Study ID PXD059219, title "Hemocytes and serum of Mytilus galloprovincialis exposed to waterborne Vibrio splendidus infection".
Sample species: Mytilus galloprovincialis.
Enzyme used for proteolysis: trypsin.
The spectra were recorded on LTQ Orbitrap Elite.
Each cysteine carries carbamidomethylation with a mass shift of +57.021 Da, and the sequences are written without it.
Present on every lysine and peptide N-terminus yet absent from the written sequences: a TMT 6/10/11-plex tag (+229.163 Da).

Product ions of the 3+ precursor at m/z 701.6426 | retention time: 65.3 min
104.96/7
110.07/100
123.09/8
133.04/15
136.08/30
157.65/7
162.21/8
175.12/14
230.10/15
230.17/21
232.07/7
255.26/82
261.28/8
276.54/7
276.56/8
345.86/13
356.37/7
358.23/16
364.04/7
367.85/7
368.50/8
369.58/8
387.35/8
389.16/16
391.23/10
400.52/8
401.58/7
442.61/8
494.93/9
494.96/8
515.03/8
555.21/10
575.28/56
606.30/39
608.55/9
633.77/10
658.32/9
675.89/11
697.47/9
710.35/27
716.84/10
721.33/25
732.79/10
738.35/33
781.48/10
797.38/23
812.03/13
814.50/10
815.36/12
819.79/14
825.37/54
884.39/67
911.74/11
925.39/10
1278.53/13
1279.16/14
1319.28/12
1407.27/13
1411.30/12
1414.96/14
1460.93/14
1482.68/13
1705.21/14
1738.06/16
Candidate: QCGYSPCHYDTVCAR
How sure: 99%
Also possible: none in contention
PTMs: only the fixed ones
Cleavages seen: 8 of 14
From protein: NTR domain-containing protein (MGAL_10B092205A, A0A8B6BPL4)
Residues: 173-187
Neutral mass: 2101.906 Da
Order not fixed by the main ion series: C2-G3, P6-H8, T11-A14
Fragment annotation: 175.12: y1 +R; 606.30: y5; 721.33: y6 +D; 884.39: y7 +Y; 1278.53: y10 +PCH; 358.23: b1 +Q; 575.28: b3 +CG; 738.35: b4 +Y; 825.37: b5 +S; 389.16: y3-NH3; 710.35: a4; 797.38: a5; 232.07: internal CA; 110.07: H immonium; 133.04: C(cam) immonium; 136.08: Y immonium; 230.17: tag ion